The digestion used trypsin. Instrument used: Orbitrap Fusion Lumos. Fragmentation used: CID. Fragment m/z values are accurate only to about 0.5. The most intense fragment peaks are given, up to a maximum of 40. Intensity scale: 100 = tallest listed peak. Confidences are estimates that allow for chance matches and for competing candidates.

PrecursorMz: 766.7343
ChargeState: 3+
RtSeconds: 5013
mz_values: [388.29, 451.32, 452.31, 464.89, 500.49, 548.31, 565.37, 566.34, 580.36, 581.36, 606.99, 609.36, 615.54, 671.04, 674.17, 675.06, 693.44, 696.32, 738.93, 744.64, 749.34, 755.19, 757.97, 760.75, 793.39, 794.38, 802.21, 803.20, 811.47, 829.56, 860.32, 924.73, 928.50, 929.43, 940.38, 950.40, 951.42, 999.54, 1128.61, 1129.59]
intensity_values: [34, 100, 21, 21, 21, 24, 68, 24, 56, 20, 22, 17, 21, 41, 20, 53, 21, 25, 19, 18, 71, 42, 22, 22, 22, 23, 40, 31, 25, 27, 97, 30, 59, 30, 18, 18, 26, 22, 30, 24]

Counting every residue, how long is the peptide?
14 amino acid residues.

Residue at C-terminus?
Residue: lysine (K).

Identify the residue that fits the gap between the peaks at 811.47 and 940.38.
Gap 128.91: glutamate (E), residue mass 129.04.

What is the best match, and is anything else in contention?
(+304.21)-TFYLVAETEEDMNK(+304.21) (99%)

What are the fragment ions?
451.32 → y1
565.37 → y2
696.32 → y3
811.47 → y4
940.38 → y5
829.56 → b4
928.50 → b5
464.89 → b5(2+)
999.54 → b6
1128.61 → b7
615.54 → b8(2+)
744.64 → b10(2+)
802.21 → b11(2+)
924.73 → b13(2+)
548.31 → y2-17
794.38 → y4-17
671.04 → b9-18(2+)
760.75 → precursor-18(3+)
452.31 → y1 13C
566.34 → y2 13C
929.43 → b5 13C
1129.59 → b7 13C

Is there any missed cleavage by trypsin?
It has none.